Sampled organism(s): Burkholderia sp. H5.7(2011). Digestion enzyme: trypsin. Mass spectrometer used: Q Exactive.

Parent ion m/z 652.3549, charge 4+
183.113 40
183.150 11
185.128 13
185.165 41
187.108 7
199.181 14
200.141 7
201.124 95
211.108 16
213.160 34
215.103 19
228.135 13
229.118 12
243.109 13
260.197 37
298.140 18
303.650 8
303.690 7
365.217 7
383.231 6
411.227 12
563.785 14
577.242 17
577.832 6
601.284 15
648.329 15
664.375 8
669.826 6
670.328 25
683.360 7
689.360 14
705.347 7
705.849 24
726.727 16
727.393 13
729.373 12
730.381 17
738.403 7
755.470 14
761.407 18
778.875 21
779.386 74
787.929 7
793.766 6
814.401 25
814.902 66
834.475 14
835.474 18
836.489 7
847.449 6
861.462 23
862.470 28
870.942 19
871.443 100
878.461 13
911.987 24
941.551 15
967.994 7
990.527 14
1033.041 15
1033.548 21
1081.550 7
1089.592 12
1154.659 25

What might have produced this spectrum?
EVSLLNQTFVKNDKQTIEQMLK, 0.99

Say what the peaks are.
y2 260.197; y5 648.329; y7 862.470; y8 990.527; y12²⁺ 738.403; y13²⁺ 787.929; y14²⁺ 861.462; y15²⁺ 911.987; y17²⁺ 1033.041; y18²⁺ 1089.592; y18³⁺ 726.727; b2 229.118; b2-H2O 211.108; b3-H2O 298.140; b4-H2O 411.227; a2 201.124; y17²⁺+i 1033.548